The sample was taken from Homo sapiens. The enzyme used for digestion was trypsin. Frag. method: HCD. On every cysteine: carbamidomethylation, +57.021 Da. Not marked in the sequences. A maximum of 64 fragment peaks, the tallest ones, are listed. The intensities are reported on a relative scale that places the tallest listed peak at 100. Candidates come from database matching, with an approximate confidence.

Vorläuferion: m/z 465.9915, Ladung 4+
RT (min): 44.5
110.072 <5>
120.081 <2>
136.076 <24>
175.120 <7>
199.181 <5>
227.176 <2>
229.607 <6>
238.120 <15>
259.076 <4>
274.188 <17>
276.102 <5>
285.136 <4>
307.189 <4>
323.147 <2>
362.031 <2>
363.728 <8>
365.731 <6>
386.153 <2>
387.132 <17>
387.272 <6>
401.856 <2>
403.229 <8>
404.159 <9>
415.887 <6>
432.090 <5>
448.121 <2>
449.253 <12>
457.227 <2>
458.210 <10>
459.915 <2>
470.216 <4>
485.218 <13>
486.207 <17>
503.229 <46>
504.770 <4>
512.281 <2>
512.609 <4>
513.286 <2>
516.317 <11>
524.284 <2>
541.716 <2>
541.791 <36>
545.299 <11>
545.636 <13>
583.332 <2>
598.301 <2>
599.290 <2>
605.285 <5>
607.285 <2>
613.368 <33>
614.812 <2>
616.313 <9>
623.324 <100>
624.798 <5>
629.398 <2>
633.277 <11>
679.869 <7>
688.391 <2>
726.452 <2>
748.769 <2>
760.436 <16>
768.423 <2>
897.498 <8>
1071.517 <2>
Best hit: QM[Oxidation]QVLYGQHFPIEVR (confidence 99%)
Mods: oxidation on M2
Error: +0.9 ppm
Backbone bonds with an ion: 13 of 14
Species: Homo sapiens
Residues the ladder does not order: Q1-M2
Annotation: Imm-H (110.072), Imm-F (120.081), Imm-Y (136.076), y1 (175.120), b2-NH3 (259.076), y2 (274.188), b2 (276.102), int(HF) (285.136), y5 2+ (307.189), int(GQH) (323.147), b3-H2O (386.153), b3-NH3 (387.132), y3 (403.229), b3 (404.159), y10 3+ (415.887), y7 2+ (449.253), int(GQHF) (470.216), b4-H2O (485.218), b4-NH3 (486.207), b4 (503.229), y8-NH3 2+ (504.770), y8 2+ (513.286), y4 (516.317), y9 2+ (541.791), b5-H2O (598.301), b5-NH3 (599.290), y5 (613.368), y10-NH3 2+ (614.812), b5 (616.313), y10 2+ (623.324), b10 2+ (624.798), y11 2+ (679.869), y6 (760.436), y7 (897.498)